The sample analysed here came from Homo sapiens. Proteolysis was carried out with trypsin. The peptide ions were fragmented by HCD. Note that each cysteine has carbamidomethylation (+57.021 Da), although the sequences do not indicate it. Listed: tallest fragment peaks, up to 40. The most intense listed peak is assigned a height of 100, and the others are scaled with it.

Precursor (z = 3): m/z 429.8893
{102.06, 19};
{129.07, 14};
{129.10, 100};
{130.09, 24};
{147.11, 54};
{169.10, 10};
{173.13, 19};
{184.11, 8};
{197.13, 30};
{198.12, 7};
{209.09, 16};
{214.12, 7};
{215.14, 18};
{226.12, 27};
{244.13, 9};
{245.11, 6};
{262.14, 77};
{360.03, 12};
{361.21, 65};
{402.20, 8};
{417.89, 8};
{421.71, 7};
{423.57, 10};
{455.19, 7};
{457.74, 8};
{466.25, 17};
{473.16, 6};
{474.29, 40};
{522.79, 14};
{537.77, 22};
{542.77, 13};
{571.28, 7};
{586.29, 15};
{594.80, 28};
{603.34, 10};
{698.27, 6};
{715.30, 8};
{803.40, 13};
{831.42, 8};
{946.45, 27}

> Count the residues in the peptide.
Length: 11 residues.

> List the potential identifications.
- VNKDNNEIVDK (confidence 0.99)

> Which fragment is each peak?
E immonium: 102.06
y1-H2O: 129.10
y1-NH3: 130.09
y1: 147.11
b2: 214.12
y2-H2O: 244.13
y2-NH3: 245.11
y2: 262.14
y3: 361.21
internal DNNE: 473.16
y4: 474.29
y9(2+): 537.77
b5: 571.28
y10-NH3(2+): 586.29
y10(2+): 594.80
y5: 603.34
y7: 831.42
y8: 946.45

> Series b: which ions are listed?
b2 and b5.

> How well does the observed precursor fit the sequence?
Calculated m/z: 429.8895; error: -0.4 ppm.